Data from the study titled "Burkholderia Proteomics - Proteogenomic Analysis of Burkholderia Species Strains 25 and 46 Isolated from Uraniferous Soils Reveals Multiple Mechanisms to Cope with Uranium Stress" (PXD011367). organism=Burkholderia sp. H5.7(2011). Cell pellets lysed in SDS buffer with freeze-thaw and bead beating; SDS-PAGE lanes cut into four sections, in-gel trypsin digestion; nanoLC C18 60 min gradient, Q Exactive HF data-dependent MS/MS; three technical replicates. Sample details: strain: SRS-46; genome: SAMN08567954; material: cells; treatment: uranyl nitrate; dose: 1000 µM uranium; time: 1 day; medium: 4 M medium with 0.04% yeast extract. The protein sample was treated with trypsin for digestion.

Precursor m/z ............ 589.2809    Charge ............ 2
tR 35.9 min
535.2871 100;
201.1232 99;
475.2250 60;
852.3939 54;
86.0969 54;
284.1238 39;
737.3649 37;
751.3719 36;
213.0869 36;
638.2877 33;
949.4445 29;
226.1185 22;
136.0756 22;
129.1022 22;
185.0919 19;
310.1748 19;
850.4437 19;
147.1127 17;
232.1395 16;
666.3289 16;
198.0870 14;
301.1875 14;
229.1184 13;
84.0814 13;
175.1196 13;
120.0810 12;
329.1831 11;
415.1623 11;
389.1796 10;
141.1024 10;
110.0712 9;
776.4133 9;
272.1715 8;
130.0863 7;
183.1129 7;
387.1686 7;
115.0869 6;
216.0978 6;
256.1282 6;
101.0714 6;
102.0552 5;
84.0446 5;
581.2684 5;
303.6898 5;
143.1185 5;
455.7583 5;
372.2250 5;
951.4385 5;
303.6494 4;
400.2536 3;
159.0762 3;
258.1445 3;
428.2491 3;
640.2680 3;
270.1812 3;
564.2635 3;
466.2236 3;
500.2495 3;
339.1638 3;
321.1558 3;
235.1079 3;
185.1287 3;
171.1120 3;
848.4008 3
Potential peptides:
* DLPDAMPQYK | 99%
PTMs: none; Chemical formula: C52H80N12O17S; Calculated monoisotopic mass: 1176.5485 Da; Matched intensity: 69%; Bond coverage: 7 of 9; Observed mass: 1176.547 Da; Residues the ladder does not order: D1-L2, P7-Q8
Ions assigned: 147.1127 (y1), 310.1748 (y2), 535.2871 (y4), 666.3289 (y5), 737.3649 (y6), 852.3939 (y7), 949.4445 (y8), 475.2250 (y8(2+)), 229.1184 (b2), 129.1022 (y1-H2O), 130.0863 (y1-NH3), 466.2236 (y8-H2O(2+)), 201.1232 (a2), 185.0919 (int PD-CO), 213.0869 (int PD), 226.1185 (int PQ), 284.1238 (int PDA), 389.1796 (int PQY), 415.1623 (int PDAM), 84.0446 (imm. Q-NH3), 84.0814 (imm. K-NH3), 86.0969 (imm. L/I), 101.0714 (imm. Q), 136.0756 (imm. Y)